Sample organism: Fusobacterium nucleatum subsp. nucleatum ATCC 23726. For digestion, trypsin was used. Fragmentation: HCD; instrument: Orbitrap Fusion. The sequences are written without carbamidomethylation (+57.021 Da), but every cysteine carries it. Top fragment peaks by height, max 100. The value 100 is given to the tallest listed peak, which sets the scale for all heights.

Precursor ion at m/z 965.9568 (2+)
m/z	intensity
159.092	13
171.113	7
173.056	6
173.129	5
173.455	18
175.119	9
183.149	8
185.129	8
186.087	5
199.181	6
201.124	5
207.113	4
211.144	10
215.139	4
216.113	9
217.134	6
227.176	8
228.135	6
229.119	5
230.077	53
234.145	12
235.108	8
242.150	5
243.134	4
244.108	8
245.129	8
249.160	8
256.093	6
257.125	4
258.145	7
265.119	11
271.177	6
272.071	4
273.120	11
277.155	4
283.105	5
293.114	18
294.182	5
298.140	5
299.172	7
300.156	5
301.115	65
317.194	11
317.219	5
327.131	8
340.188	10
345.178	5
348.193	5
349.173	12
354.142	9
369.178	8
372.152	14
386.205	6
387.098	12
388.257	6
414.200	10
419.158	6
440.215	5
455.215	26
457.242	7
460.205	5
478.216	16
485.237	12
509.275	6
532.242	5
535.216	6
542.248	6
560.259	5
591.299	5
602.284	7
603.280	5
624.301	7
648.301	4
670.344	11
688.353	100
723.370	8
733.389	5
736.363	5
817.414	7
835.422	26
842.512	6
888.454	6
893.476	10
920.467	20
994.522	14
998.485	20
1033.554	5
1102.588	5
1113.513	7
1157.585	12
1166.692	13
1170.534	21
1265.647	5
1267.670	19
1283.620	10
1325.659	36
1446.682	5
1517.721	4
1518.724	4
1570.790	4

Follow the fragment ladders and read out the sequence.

The neutral mass calculated from the precursor m/z 965.9568 and charge 2+ is 1929.899 Da.

In the y series, reading runs from the C-terminus and begins at water plus a proton (19.018):
y2 234.145: +215.127 = possibly K + S (order not shown)
y3 349.173: +115.028 = D
y4 478.216: +129.043 = E
y5 591.299: +113.083 = L/I
y6 688.353: +97.054 = P
y7 835.422: +147.069 = F
y8 998.485: +163.063 = Y
y9 1113.513: +115.028 = a gap consistent with D
y10 1170.534: +57.021 = G
y11 1283.620: +113.086 = L/I
y12 1446.682: +163.062 = Y
y13 1517.721: +71.039 = A
What remains between the final y ion and the whole peptide (MH+)? 413.19 = a gap, not read here

b series | from N-terminus | start H+ (1.007):
b2 173.056: +172.049 = possibly D + G (order not shown)
b3 230.077: +57.021 = G
b4 301.115: +71.038 = A
b5 414.200: +113.085 = L/I
b6 485.237: +71.037 = A
b7 648.301: +163.064 = Y

That gives <172.049>GALAYLG<115.028>YFPLED<215.127>; these steps do not settle the rest. L stands for leucine or isoleucine, which have the same mass.

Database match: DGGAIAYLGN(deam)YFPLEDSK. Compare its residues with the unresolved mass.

Gap 172.049 -> DG (172.048)
Gap 115.028 -> N(deam) (115.027)
Gap 215.127 -> SK (215.127)
Total: 1929.900 Da calculated, 1929.899 Da from the precursor.

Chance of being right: 0.99
Peak assignments: y6 (688.353), b4 (301.115), b3 (230.077), int PLED (455.215), y7 (835.422), y10 (1170.534), y8 (998.485), y4 (478.216), y2 (234.145), b6 (485.237), y3 (349.173), a4 (273.120), y6-H2O (670.344), b5 (414.200), y11 (1283.620), int PLE (340.188), a6 (457.242), y7-H2O (817.414), y9 (1113.513), int GGAI (299.172), b2 (173.056), a5 (386.205), int PLEDS (542.248), y5 (591.299), int GGA (186.087), int IAY (348.193), y12 (1446.682), b4-H2O (283.105), int GAI (242.150), y4-H2O (460.205), b7 (648.301), y13 M+1 (1518.724), y13 (1517.721)